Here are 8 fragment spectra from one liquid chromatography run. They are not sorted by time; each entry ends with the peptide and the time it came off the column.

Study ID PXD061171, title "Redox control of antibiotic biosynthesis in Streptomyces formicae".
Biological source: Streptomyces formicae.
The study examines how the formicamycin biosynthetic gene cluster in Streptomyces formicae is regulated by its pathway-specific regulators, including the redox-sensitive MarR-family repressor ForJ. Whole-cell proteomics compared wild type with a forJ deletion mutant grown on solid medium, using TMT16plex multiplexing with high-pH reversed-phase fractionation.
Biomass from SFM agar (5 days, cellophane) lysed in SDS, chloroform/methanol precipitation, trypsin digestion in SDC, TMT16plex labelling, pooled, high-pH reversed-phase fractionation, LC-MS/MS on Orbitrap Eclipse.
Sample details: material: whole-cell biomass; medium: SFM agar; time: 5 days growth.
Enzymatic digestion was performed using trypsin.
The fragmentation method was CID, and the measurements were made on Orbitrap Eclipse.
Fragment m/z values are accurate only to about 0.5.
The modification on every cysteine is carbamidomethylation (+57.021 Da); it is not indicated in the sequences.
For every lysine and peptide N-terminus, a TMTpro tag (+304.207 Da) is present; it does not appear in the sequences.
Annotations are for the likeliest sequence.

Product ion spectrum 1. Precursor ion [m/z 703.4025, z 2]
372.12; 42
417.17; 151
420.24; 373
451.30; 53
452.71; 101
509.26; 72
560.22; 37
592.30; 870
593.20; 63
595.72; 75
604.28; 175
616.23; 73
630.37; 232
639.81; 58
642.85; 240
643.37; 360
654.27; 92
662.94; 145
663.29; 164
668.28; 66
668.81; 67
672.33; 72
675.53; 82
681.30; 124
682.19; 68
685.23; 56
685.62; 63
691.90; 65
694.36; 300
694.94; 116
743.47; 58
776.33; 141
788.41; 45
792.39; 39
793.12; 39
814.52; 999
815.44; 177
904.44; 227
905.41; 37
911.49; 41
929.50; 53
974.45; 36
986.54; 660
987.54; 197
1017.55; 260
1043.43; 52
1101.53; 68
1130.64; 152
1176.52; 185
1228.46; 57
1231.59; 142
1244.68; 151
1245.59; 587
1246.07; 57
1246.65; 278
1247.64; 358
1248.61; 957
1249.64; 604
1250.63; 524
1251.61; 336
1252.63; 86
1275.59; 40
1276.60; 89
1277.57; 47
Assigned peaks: 630.37 is y6 | 743.47 is y7 | 814.52 is y8 | 929.50 is y9 | 986.54 is y10 | 420.24 is b1 | 592.30 is b3 | 663.29 is b4 | 776.33 is b5 | 904.44 is b7 | 1017.55 is b8 | 1130.64 is b9 | 1231.59 is b10 | 911.49 is y9-H2O | 694.36 is p-H2O^2 | 593.20 is b3 iso1 | 905.41 is b7 iso1 | 987.54 is y10 iso1
Interpretation: DGDAIGALLTR (almost certain, 99%)
tR = 77.2 min

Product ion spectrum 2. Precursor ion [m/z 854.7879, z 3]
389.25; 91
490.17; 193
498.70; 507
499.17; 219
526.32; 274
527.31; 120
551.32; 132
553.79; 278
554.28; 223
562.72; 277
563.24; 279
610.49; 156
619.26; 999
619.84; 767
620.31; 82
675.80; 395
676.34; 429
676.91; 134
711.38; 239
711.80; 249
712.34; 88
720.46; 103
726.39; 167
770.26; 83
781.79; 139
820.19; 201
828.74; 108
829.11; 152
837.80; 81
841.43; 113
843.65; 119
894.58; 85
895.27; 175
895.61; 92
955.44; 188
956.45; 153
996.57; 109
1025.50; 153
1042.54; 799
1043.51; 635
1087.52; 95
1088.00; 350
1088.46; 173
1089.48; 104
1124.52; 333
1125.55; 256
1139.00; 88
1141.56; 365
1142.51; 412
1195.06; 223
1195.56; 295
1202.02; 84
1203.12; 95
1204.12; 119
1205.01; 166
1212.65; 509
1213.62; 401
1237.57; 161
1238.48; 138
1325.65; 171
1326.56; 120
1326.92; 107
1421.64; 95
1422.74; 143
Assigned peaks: 389.25 is y3 | 526.32 is y4 | 726.39 is y6 | 841.43 is y7 | 955.44 is y8 | 1042.54 is y9 | 1141.56 is y10 | 1212.65 is y11 | 1325.65 is y12 | 551.32 is b2 | 996.57 is b6 | 1124.52 is b7 | 1237.57 is b8 | 1088.00 is b17^2 | 1025.50 is y9-NH3 | 527.31 is y4 iso1 | 1043.51 is y9 iso1 | 1125.55 is b7 iso1 | 1213.62 is y11 iso1 | 1238.48 is b8 iso1 | 1326.56 is y12 iso1
Interpretation: FVNDDTQLLAVSNDSIHTLR (almost certain, 99%)
tR = 80.5 min

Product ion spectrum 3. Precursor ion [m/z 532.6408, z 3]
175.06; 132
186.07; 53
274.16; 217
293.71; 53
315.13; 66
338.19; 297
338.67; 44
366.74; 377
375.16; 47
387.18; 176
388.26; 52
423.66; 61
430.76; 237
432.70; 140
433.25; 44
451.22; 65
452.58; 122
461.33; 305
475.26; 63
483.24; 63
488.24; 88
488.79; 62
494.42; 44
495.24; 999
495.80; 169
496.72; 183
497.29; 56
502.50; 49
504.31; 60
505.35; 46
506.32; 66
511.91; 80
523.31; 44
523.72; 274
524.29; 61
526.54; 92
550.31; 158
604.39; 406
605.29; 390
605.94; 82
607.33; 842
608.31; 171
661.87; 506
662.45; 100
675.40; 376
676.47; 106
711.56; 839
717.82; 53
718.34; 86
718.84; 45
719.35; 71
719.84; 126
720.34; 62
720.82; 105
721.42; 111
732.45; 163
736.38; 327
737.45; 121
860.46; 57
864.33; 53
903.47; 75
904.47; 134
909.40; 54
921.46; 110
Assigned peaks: 175.06 is y1 | 274.16 is y2 | 387.18 is y3 | 550.31 is y4 | 607.33 is y5 | 736.38 is y6 | 864.33 is y7 | 432.70 is y7^2 | 921.46 is y8 | 461.33 is y8^2 | 496.72 is y9^2 | 604.39 is b3 | 675.40 is b4 | 338.19 is b4^2 | 732.45 is b5 | 366.74 is b5^2 | 860.46 is b6 | 430.76 is b6^2 | 495.24 is b7^2 | 523.72 is b8^2 | 661.87 is b10^2 | 711.56 is b11^2 | 718.34 is y6-H2O | 903.47 is y8-H2O | 904.47 is y8-NH3 | 388.26 is y3 iso1 | 608.31 is y5 iso1 | 676.47 is b4 iso1 | 737.45 is y6 iso1
Interpretation: VTVAGQEGYLVR (almost certain, 99%)
tR = 64.1 min

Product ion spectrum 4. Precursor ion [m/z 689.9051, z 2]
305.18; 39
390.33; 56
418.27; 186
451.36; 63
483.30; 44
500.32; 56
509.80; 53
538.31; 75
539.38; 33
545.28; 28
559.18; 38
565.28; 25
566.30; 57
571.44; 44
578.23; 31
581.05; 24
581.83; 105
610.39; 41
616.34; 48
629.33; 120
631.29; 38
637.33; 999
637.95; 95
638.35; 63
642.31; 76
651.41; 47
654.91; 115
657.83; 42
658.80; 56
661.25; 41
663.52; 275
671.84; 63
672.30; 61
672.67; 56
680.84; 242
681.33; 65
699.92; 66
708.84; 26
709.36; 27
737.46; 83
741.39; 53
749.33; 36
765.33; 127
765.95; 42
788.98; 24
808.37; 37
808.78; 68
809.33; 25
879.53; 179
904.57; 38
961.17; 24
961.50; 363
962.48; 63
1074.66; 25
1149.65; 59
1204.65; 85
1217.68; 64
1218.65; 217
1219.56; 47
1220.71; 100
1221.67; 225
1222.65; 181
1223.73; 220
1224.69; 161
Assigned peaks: 500.32 is y4 | 571.44 is y5 | 642.31 is y6 | 741.39 is y7 | 904.57 is y8 | 961.50 is y9 | 418.27 is b1 | 638.35 is b3 | 737.46 is b4 | 879.53 is b6 | 1204.65 is b9 | 483.30 is y4-NH3 | 390.33 is a1 | 610.39 is a3 | 709.36 is a4 | 680.84 is p-H2O^2 | 962.48 is y9 iso1
Interpretation: IGYVAAPVER (almost certain, 99%)
tR = 64.2 min

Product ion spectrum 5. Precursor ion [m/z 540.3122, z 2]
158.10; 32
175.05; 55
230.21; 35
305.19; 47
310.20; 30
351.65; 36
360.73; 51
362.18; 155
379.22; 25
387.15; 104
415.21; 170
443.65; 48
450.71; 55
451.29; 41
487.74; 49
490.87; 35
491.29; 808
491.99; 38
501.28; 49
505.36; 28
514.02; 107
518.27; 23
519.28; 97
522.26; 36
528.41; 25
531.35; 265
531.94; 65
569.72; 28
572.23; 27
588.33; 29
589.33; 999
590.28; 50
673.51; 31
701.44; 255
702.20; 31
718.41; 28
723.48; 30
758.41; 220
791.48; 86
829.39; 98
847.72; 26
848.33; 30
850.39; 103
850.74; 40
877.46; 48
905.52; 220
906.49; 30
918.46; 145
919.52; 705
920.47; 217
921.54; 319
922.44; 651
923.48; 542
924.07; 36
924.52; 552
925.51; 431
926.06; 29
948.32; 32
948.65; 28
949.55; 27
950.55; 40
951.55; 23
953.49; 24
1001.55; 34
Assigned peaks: 175.05 is y1 | 379.22 is y3 | 589.33 is y5 | 718.41 is y6 | 362.18 is b1 | 491.29 is b2 | 588.33 is b3 | 701.44 is b4 | 758.41 is b5 | 905.52 is b6 | 158.10 is y1-NH3 | 305.19 is y2-NH3 | 572.23 is y5-NH3 | 877.46 is a6 | 531.35 is p-H2O^2 | 590.28 is y5 iso1 | 906.49 is b6 iso1
Interpretation: GEPIGFR (almost certain, 99%)
tR = 57.4 min

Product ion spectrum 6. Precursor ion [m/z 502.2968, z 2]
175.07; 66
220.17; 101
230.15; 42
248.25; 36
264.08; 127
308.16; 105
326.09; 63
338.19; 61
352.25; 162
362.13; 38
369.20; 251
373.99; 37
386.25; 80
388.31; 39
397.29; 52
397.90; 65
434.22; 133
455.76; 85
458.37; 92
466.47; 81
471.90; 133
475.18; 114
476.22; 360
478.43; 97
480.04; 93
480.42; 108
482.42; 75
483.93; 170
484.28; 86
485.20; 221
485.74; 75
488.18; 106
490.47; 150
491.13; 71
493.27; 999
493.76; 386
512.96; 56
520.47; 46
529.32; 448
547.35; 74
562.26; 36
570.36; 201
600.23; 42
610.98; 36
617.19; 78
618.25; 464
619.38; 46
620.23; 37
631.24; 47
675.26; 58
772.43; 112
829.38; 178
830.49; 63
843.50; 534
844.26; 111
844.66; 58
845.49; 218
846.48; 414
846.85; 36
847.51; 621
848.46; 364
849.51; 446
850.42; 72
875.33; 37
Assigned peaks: 175.07 is y1 | 386.25 is y4 | 570.36 is y6 | 434.22 is b1 | 547.35 is b2 | 618.25 is b3 | 772.43 is b5 | 829.38 is b6 | 369.20 is y4-NH3 | 529.32 is b2-H2O | 600.23 is b3-H2O | 493.27 is p-H2O^2 | 619.38 is b3 iso1 | 830.49 is b6 iso1
Interpretation: EIAPGGR (highly likely, 95%)
tR = 39.6 min

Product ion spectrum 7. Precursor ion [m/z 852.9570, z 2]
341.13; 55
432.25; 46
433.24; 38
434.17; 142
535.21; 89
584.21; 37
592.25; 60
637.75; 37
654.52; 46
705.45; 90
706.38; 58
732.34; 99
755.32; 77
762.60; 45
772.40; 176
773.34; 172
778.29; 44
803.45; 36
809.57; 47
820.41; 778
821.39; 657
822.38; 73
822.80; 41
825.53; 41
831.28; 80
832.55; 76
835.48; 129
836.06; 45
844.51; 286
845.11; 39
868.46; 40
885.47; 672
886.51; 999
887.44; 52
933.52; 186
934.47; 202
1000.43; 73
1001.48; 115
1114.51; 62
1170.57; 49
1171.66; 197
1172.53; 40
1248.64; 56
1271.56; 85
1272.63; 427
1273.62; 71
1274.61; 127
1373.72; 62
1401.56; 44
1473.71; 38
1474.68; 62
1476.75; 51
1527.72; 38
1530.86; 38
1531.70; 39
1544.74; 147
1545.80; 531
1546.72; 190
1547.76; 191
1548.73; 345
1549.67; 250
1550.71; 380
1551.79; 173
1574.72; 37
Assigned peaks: 432.25 is y4 | 772.40 is y7 | 885.47 is y8 | 1000.43 is y9 | 1170.57 is y11 | 1271.56 is y12 | 434.17 is b1 | 535.21 is b2 | 592.25 is b3 | 705.45 is b4 | 820.41 is b5 | 933.52 is b6 | 1273.62 is b9 | 1473.71 is b11 | 1530.86 is b12 | 755.32 is y7-NH3 | 868.46 is y8-NH3 | 803.45 is b5-NH3 | 1531.70 is b12 iso1
Interpretation: ETGIDLPNEVTGR (almost certain, 99%)
tR = 64.5 min

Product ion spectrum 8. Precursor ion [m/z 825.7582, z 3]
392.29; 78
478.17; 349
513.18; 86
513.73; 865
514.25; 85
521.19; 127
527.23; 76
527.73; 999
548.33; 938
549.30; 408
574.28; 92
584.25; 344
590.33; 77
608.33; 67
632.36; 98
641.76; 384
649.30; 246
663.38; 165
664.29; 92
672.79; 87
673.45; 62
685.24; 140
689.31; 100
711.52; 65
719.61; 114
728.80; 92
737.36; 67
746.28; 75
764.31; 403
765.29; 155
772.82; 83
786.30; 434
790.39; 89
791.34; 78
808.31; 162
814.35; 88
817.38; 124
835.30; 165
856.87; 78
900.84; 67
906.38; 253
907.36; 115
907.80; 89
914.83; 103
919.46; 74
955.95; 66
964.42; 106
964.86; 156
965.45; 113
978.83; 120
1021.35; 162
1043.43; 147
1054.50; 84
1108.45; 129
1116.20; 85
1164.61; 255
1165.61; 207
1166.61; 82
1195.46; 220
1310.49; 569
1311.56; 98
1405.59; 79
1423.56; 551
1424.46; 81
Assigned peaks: 548.33 is y2 | 663.38 is y3 | 764.31 is y4 | 1021.35 is y17^2 | 590.33 is b3 | 689.31 is b4 | 790.39 is b5 | 1164.61 is b9 | 856.87 is b14^2 | 746.28 is y4-H2O | 964.42 is b7 or b16^2 | 549.30 is y2 iso1 | 664.29 is y3 iso1 | 765.29 is y4 iso1 | 1165.61 is b9 iso1
Interpretation: EGVVTSSTVTDSDETDPK (almost certain, 99%)
tR = 53.8 min